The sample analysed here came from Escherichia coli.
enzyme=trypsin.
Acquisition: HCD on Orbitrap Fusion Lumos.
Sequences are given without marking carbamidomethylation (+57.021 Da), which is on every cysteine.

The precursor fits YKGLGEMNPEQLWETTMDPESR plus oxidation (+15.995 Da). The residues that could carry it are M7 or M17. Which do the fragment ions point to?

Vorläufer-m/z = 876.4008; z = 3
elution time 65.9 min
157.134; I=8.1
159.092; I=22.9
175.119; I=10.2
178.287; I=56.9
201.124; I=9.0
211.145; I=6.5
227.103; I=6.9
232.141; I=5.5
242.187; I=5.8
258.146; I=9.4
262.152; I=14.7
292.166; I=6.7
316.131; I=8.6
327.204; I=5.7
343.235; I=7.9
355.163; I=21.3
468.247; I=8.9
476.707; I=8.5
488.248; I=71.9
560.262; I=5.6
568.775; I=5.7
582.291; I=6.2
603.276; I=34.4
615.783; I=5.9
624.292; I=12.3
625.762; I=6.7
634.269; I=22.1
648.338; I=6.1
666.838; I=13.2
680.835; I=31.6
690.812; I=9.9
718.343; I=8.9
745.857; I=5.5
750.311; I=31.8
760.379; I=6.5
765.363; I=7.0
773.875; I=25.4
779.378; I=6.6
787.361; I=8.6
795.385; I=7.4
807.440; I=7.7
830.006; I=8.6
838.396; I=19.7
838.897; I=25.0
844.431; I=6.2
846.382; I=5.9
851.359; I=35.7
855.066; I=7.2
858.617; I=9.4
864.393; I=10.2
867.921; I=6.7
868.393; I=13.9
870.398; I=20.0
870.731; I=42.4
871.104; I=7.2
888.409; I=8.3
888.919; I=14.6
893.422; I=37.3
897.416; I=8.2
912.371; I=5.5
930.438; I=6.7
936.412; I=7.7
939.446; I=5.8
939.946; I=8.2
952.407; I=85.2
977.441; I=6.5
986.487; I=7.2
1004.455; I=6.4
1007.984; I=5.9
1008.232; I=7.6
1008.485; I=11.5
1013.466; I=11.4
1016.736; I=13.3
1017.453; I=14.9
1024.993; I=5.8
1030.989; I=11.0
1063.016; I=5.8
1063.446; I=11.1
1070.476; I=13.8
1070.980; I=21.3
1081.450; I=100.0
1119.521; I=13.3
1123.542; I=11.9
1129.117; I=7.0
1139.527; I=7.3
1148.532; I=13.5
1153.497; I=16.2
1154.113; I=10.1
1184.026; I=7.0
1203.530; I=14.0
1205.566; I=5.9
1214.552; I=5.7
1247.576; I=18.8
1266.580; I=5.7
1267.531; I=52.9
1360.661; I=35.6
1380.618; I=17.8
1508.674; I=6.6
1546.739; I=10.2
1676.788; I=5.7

y8 at 952.407, y9 at 1081.450 and y10 at 1267.531 will fit M17 but will not fit M7. Modification site M17, peptide YKGLGEMNPEQLWETTM[Oxidation]DPESR.

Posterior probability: 99%
Explained peaks: imm W at 159.092 | y1 at 175.119 | internal PE at 227.103 | y2 at 262.152 | b2 at 292.166 | internal WE at 316.131 | internal PEQ at 355.163 | internal PEQL at 468.247 | y8++ at 476.707 | y4 at 488.248 | b10++ at 560.262 | y5 at 603.276 | b11-NH3++ at 615.783 | b11++ at 624.292 | y10-NH3++ at 625.762 | y10++ at 634.269 | b6 at 648.338 | b12++ at 680.835 | y11++ at 690.812 | y6 at 750.311 | b13-NH3++ at 765.363 | b13++ at 773.875 | b7 at 779.378 | y7-CH4SO at 787.361 | b14++ at 838.396 | b14++ 13C at 838.897 | y7 at 851.359 | parent-CH4SO+++ at 855.066 | parent-H2O+++ at 870.398 | parent-NH3+++ at 870.731 | y8-CH4SO at 888.409 | b15++ at 888.919 | b8 at 893.422 | b16-H2O++ at 930.438 | b16++ at 939.446 | b16++ 13C at 939.946 | y8 at 952.407 | b17-NH3++ at 1004.455 | y9-CH4SO at 1017.453 | y9-H2O at 1063.446 | b18++ at 1070.476 | b18++ 13C at 1070.980 | y9 at 1081.450 | b10 at 1119.521 | y10-CH4SO at 1203.530 | b11 at 1247.576 | y10 at 1267.531 | b12 at 1360.661 | y11 at 1380.618 | y12 at 1508.674 | b13 at 1546.739